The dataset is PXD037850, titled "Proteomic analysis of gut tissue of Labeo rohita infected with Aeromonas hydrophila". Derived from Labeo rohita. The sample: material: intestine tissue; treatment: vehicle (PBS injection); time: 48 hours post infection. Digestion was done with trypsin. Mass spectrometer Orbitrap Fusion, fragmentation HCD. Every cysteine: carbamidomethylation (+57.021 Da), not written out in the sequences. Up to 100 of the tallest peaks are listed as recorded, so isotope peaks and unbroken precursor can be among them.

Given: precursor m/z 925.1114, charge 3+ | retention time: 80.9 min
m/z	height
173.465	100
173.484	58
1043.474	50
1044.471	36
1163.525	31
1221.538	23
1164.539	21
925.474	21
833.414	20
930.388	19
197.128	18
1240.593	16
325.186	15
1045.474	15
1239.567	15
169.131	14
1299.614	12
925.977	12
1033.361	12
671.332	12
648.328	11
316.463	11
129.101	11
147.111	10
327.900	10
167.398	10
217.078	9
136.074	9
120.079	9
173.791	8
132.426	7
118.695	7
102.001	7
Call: LSNSFHDEIPVQSGVGSWGQWTDVK
Assignment confidence: 90%
Calculated mass: 2772.3144 Da; Precursor mass error: -0.7 ppm; Intensity explained: 41%; Backbone bonds with an ion: 7 of 24; Measured neutral mass: 2772.312 Da; Order taken from the database: L1-E8, P10-V11, Q12-V15, G16-W18, G19-Q20, W21-V24
Fragment ions:
1043.474  b9+
1044.471  b9+ isotope
1163.525  y10+
1221.538  y22-NH3++
833.414  y7+
930.388  b8+
325.186  int. PVQ
1045.474  b9+ 2nd isotope
1239.567  b11+
648.328  y5+
129.101  y1-H2O+
147.111  y1+
120.079  imm. F